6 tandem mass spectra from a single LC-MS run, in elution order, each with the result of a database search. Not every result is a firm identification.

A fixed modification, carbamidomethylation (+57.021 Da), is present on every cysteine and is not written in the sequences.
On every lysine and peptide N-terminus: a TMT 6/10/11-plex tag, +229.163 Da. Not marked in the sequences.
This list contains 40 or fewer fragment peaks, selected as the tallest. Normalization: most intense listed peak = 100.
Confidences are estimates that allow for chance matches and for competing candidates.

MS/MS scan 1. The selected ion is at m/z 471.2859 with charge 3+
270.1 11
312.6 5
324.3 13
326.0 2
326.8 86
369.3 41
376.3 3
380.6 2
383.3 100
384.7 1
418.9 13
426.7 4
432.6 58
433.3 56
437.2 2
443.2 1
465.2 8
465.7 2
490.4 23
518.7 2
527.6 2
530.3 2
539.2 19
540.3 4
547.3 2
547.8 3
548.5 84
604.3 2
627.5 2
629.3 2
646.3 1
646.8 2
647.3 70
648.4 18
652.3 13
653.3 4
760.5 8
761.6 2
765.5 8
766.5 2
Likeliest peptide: DGHLIVN[Deamidated]GK - confident, 99%
Precursor mass error: +8.6 ppm
Matched intensity: 86%
From protein: Glyceraldehyde-3-phosphate dehydrogenase A (gapA, P0A9B4)
Peak labels:
b3++ 270.1
y4++ 324.3
b4++ 326.8
y1 376.3
y5++ 380.6
b5++ 383.3
b6++ 432.6
y2 433.3
b7++ 490.4
b8++ 518.7
b3 539.2
b3 13C 540.3
y3 548.5
y4 647.3
y4 13C 648.4
b4 652.3
b4 13C 653.3
y5 760.5
y5 13C 761.6
b5 765.5
b5 13C 766.5

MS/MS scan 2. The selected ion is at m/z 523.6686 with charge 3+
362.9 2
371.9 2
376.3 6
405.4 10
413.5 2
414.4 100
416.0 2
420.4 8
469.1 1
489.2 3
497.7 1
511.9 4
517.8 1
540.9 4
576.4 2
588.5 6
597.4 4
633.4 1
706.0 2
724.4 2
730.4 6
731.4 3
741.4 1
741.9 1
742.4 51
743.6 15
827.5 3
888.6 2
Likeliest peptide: ALLSQPPGSLK - confident, 99%
Precursor mass error: +8.7 ppm
Matched intensity: 87%
From protein: Phosphoenolpyruvate carboxylase (ppc, Q8X743)
Peak labels:
b5-H2O++ 362.9
y1 376.3
y6-H2O++ 405.4
y6++ or b2 414.4
b6++ 420.4
b9++ 540.9
b10-H2O++ 588.5
y5 730.4
y5 13C 731.4
b5 742.4
b5 13C 743.6
y6 827.5

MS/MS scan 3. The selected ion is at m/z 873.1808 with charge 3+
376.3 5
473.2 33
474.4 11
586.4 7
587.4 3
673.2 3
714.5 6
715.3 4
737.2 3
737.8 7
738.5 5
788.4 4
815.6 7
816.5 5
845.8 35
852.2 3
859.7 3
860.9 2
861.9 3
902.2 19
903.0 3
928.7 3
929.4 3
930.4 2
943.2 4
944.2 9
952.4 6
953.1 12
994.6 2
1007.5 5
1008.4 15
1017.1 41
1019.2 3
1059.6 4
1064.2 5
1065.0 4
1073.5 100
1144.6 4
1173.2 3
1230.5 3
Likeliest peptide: KGGDTVTLNETDLTQIPK - confident, 99%
Precursor mass error: +10.0 ppm
Matched intensity: 66%
From protein: Acid stress chaperone HdeB (hdeB, P0AET2)
Peak labels:
y1 376.3
y2 473.2
y2 13C 474.4
y3 586.4
y4 714.5
y4 13C 715.3
y5 815.6
b4 816.5
b12++ 845.8
b13++ 902.2
y6 928.7
b14++ 952.4
b15-NH3++ 1008.4
b16-H2O++ 1064.2
b16++ 1073.5
y8 1144.6

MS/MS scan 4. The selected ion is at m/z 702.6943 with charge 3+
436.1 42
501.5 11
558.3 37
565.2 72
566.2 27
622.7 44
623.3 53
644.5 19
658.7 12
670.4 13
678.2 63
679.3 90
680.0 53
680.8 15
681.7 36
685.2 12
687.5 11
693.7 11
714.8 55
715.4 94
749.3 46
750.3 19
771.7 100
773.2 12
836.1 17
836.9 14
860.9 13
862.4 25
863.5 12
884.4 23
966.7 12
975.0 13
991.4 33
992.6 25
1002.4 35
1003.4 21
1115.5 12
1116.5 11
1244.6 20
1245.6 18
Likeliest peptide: ALTEAN[Deamidated]GDIELAIENM[Oxidation]R - fairly confident, 95%
Precursor mass error: +4.6 ppm
Matched intensity: 76%
From protein: Elongation factor Ts (tsf, P0A6P3)
Peak labels:
y3 436.1
b9++ 558.3
y4 565.2
y4 13C 566.2
b10++ 622.7
b4 644.5
b11-H2O++ 670.4
y5 678.2
b11++ 679.3
b12++ 714.8
b5 715.4
y6 749.3
y6 13C 750.3
b13++ 771.7
b14++ 836.1
y7 862.4
y7 13C 863.5
b16++ 966.7
y8 991.4
y8 13C 992.6
b8 1002.4
b8 13C 1003.4
b9 1115.5
b10 1244.6
b10 13C 1245.6

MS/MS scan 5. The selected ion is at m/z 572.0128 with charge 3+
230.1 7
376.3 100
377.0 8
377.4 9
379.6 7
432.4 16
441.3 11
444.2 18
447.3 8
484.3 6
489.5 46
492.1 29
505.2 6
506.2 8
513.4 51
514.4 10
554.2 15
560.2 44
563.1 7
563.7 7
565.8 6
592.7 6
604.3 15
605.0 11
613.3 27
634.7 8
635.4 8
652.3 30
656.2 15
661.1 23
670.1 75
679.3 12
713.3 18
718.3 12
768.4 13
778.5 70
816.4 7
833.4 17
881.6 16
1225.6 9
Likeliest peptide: IGLPGTIDNDIK - confident, 99%
Precursor mass error: +5.1 ppm
Matched intensity: 55%
From protein: ATP-dependent 6-phosphofructokinase isozyme 1 (pfkA, P0A797)
Peak labels:
y1 376.3
b7-H2O++ 432.4
b7++ 441.3
y2 489.5
b3 513.4
b3 13C 514.4
y3 604.3
b10++ 613.3
b11-H2O++ 661.1
b11++ 670.1
y4 718.3
b6 768.4
y5-NH3 816.4
y5 833.4
b7 881.6
b10 1225.6

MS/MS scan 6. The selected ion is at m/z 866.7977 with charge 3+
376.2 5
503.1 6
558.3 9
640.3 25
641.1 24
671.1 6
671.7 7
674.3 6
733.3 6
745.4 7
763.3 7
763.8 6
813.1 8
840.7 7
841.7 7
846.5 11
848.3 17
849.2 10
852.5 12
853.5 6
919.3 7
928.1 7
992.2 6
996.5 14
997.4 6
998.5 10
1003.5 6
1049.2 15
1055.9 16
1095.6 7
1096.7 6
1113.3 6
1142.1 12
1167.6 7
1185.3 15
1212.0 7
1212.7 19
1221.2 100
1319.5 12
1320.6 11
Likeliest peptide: unassigned

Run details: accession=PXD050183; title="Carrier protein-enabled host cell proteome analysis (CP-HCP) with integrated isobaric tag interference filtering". The sample comes from Escherichia coli. The study tests how a high-abundance recombinant protein (BSA) interferes with quantification of E. coli host cell proteins in TMT-multiplexed carrier-proteome experiments. It compares MS2 and MS3 (SPS with real-time search) acquisition methods and introduces an interference detection channel to flag co-isolation and co-fragmentation. Sample details: strain: DH5-alpha; material: cell lysate digest; medium: LB broth. Digest: trypsin. Measured on Orbitrap Fusion (CID). Low-resolution MS/MS; allow 0.5 m/z on fragment masses.